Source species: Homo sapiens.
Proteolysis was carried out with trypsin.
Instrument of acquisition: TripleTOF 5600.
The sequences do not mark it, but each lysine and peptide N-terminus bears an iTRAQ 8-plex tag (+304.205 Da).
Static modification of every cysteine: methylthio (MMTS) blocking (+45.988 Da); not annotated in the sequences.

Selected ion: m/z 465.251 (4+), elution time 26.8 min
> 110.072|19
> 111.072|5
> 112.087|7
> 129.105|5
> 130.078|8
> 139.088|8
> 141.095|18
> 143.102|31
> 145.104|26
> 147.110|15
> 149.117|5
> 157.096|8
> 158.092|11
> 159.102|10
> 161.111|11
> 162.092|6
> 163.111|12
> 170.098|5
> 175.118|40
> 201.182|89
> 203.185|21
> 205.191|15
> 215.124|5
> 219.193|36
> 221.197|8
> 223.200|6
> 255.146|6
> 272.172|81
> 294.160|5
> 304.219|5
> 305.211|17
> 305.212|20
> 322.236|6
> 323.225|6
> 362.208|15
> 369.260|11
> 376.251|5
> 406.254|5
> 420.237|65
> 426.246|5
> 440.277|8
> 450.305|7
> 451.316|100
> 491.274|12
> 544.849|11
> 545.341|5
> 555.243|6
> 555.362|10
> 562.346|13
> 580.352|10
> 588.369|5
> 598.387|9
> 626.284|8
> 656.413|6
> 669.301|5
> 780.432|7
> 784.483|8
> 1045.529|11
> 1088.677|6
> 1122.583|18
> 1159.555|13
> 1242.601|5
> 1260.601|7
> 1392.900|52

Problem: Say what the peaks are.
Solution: 451.316 (y1); 598.387 (y2); 420.237 (b1); 491.274 (b2); 1045.529 (b7); 1159.555 (b8); 1260.601 (b9); 1242.601 (b9-H2O); 112.087 (Imm-R-NH3); 305.211 (cleaved tag)

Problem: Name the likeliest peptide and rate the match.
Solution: DAPGREDNTFK (98%)

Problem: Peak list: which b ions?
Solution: b1, b2, b7, b8 and b9.

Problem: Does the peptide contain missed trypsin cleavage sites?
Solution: Yes: after R5 (1 in all).

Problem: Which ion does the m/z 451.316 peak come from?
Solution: The identity of the m/z 451.316 peak is y1: the last residue (K), charge 1+.